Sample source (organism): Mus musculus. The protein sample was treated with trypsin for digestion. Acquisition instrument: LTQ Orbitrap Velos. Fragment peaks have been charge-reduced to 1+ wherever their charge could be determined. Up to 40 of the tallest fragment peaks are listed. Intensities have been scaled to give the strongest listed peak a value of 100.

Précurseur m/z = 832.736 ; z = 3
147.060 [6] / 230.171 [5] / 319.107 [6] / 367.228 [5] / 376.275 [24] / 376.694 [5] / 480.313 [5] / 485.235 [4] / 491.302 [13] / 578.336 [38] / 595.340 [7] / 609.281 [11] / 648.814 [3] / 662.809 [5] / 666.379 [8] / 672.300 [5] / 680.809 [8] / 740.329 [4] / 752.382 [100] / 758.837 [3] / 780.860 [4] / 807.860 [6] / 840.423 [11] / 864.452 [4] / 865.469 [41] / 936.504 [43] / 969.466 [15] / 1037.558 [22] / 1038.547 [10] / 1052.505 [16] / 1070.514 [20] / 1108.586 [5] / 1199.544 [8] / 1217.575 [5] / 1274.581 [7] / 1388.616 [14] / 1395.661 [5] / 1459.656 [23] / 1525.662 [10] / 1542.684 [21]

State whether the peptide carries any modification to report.
Yes, list a TMT 6/10/11-plex tag on the N-terminus, propionamide on C5, oxidation on M8, propionamide on C15 and a TMT 6/10/11-plex tag on K18.

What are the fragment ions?
230.171 tag ion, 319.107 internal M(+15.99)GN, 367.228 b1, 376.275 y1, 376.694 y4^2+, 480.313 b2, 485.235 b6^2+, 491.302 y2, 578.336 y3, 595.340 b3, 609.281 b8^2+, 666.379 b4, 752.382 y4, 780.860 b12^2+, 807.860 b13-NH3^2+, 840.423 b5, 865.469 y5, 936.504 y6, 969.466 b6, 1037.558 y7, 1052.505 b7-H2O, 1070.514 b7, 1108.586 y8, 1199.544 b8-H2O, 1274.581 b9, 1388.616 b10, 1395.661 b11-CH4SO, 1459.656 b11, 1542.684 b12-H2O

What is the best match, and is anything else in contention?
(+229.16)-HLDAC(+71.04)ETM(+15.99)GNATAIC(+71.04)SDK(+229.16) (0.99)

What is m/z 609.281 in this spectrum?
m/z 609.281: b8^2+, the first 8 residues (HLDACETM), charge 2+.

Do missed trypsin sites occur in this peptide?
No.